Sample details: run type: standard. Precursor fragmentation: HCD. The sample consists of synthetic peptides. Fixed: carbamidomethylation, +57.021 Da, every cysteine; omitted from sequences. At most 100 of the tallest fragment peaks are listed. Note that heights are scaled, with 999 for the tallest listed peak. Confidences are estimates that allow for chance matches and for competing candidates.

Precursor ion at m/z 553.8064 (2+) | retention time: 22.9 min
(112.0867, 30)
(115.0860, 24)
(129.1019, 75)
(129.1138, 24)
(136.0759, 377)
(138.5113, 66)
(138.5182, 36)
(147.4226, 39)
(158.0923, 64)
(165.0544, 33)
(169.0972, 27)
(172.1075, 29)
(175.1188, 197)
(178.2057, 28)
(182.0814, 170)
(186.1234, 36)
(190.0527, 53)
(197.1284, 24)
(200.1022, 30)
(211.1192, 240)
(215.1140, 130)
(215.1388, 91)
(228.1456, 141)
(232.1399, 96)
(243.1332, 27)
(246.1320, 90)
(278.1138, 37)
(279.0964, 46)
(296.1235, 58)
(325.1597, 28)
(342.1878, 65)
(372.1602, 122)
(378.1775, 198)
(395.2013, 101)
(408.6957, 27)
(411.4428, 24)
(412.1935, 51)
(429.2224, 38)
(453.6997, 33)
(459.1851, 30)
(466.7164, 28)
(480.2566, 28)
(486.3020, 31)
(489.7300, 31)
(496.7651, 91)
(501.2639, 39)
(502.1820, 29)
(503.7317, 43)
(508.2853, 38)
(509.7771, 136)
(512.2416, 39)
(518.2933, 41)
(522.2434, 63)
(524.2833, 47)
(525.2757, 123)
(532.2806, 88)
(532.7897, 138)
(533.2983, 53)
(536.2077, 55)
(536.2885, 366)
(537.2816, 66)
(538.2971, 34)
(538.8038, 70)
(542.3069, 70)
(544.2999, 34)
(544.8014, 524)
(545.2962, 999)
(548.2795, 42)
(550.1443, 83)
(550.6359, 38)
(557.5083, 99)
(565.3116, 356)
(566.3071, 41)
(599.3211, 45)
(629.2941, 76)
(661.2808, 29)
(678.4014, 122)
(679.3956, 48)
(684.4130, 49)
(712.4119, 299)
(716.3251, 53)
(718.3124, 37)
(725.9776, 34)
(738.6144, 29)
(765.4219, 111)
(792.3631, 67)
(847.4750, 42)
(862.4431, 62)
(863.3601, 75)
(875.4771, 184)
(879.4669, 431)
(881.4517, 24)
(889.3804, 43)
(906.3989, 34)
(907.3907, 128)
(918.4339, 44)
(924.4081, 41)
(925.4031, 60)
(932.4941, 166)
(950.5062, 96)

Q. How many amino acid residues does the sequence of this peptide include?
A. Residue count: 10.

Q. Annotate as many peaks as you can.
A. 175.12 y1, 232.14 y2, 395.20 y3, 508.29 y4, 565.31 y5, 678.40 y6, 765.42 y7, 879.47 y8, 518.29 y9++, 228.15 b2, 342.19 b3, 429.22 b4, 542.31 b5, 599.32 b6, 712.41 b7, 875.48 b8, 932.49 b9, 158.09 y1-NH3, 215.11 y2-NH3, 378.18 y3-NH3, 548.28 y5-NH3, 862.44 y8-NH3, 509.78 y9-NH3++, 211.12 b2-NH3, 325.16 b3-NH3, 412.19 b4-NH3, 525.28 b5-NH3, 684.41 a7, 847.48 a8, 544.80 precursor-H2O++, 545.30 precursor-NH3++, 112.09 imm. R-NH3, 129.11 imm. R, 136.08 imm. Y

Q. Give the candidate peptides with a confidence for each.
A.
1. ARNSLGLYGR	very strong